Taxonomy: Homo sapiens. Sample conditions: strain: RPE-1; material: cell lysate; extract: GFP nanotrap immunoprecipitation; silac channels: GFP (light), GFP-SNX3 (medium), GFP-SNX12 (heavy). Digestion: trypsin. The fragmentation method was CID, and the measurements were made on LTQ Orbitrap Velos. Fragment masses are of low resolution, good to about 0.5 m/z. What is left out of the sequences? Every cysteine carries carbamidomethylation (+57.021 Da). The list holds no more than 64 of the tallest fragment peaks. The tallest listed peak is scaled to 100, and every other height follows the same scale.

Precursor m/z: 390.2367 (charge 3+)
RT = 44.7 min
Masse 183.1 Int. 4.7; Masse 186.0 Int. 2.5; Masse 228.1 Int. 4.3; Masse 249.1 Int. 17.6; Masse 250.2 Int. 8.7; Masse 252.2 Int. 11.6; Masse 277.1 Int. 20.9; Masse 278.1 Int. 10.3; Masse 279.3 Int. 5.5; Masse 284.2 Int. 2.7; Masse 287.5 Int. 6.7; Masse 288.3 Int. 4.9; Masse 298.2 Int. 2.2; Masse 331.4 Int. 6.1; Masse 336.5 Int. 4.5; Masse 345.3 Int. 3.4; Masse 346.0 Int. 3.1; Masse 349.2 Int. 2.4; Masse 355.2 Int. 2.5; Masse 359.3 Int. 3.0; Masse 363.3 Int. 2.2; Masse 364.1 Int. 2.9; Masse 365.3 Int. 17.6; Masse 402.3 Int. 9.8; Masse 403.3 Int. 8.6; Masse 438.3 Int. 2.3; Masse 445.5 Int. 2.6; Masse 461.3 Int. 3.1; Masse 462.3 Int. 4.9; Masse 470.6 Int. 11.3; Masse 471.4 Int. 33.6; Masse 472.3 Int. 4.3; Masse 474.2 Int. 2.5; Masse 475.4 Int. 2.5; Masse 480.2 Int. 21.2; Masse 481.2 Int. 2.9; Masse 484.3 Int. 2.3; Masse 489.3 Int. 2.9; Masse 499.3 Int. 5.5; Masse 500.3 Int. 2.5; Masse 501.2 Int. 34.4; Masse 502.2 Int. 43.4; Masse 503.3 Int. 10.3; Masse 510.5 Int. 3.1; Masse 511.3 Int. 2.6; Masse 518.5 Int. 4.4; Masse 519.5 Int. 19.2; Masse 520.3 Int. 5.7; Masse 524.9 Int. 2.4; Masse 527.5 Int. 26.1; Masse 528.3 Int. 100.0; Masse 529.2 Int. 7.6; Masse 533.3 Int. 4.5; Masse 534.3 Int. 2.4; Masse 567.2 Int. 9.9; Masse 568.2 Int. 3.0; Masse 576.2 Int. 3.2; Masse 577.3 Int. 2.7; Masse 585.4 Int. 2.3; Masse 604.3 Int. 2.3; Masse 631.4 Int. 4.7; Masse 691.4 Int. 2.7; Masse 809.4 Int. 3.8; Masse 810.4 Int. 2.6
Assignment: INK(+4)ELSDLAR(+6) (99%)
Modifications: a SILAC label on K3 and a heavy SILAC label on R10
Formula: C43[13C]6H83[2H]4N15O17
Monoisotopic mass: 1167.6857 Da
Matched intensity: 40%
Bond coverage: 8 of 9
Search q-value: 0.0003
Protein match: Ubiquitin-conjugating enzyme E2 D3 (UBE2D3, P61077)
Species: Homo sapiens
Stretches of unproven order: A9-R10
Ions assigned: 252.2 (y2) | 365.3 (y3) | 480.2 (y4) | 567.2 (y5) | 284.2 (y5++) | 809.4 (y7) | 471.4 (y8++) | 528.3 (y9++) | 228.1 (b2) | 489.3 (b4) | 519.5 (y9-H2O++) | 481.2 (y4 isotope) | 568.2 (y5 isotope)